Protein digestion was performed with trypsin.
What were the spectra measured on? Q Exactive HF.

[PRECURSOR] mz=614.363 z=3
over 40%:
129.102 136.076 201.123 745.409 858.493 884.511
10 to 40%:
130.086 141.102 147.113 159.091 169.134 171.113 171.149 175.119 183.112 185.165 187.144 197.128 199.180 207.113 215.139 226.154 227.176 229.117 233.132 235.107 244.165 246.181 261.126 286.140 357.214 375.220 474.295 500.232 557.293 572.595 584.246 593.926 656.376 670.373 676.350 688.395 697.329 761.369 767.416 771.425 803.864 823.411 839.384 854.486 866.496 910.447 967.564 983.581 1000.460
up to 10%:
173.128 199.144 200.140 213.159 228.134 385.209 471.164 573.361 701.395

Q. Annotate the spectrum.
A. 147.113 y1 | 246.181 y2 | 375.220 y3 | 474.295 y4 | 573.361 y5 | 745.409 y7 | 858.493 y8 | 215.139 b2 | 771.425 b7 | 884.511 b8 | 983.581 b9 | 129.102 y1-H2O | 130.086 y1-NH3 | 357.214 y3-H2O | 670.373 y6-H2O | 197.128 b2-H2O | 866.496 b8-H2O | 187.144 a2 | 286.140 int(LGD) | 385.209 int(VLGD)

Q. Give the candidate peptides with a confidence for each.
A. LTLKAEDLVLGDVVEVK
Confidence: 90%

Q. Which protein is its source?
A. Sodium/potassium-transporting ATPase subunit alpha (A0A7M7IQN1), residues 199 to 215; the same sequence is also encoded elsewhere (other genes: 11).

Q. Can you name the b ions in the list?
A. b2, b7, b8 and b9.